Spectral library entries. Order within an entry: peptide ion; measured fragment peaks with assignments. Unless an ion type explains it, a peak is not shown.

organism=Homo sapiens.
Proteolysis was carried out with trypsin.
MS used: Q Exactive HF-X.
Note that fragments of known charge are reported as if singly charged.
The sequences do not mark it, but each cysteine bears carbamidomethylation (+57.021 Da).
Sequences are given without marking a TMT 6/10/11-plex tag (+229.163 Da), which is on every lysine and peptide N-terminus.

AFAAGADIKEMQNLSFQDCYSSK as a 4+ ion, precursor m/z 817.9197
1. 101.071 ... 13 (Imm-Q)
2. 104.053 ... 7 (Imm-M)
3. 120.081 ... 58 (Imm-F)
4. 133.043 ... 13 (Imm-C(cam))
5. 136.076 ... 36 (Imm-Y)
6. 207.113 ... 16 (internal SF-28)
7. 230.171 ... 96 (whole tag)
8. 235.108 ... 7 (internal SF)
9. 243.110 ... 7 (internal QN)
10. 244.094 ... 18 (internal QD)
11. 273.213 ... 8 (a1)
12. 276.066 ... 8 (internal DC)
13. 276.135 ... 12 (internal FQ)
14. 301.208 ... 21 (b1)
15. 376.277 ... 43 (y1)
16. 391.162 ... 8 (internal FQD)
17. 448.277 ... 15 (b2)
18. 463.309 ... 59 (y2)
19. 519.314 ... 20 (b3)
20. 550.341 ... 100 (y3)
21. 590.352 ... 22 (b4)
22. 647.373 ... 19 (b5)
23. 713.405 ... 40 (y4)
24. 718.412 ... 12 (b6)
25. 833.437 ... 36 (b7)
26. 873.436 ... 20 (y5)
27. 988.463 ... 23 (y6)
28. 1116.521 ... 7 (y7)
29. 1275.787 ... 6 (a9)
30. 1303.782 ... 47 (b9)
31. 1404.831 ... 12 (a10)
32. 1432.825 ... 68 (b10)
33. 1535.869 ... 8 (a11)
34. 1563.866 ... 34 (b11)
35. 1663.929 ... 9 (a12)
36. 1691.925 ... 44 (b12)
37. 1777.972 ... 11 (a13)
38. 1788.946 ... 8 (b13-17)
39. 1805.967 ... 82 (b13)
40. 1891.054 ... 16 (a14)
41. 1919.052 ... 33 (b14)
42. 1978.084 ... 8 (a15)
43. 1988.070 ... 29 (b15-18)
44. 2006.083 ... 21 (b15)
Confidence in the match: near certain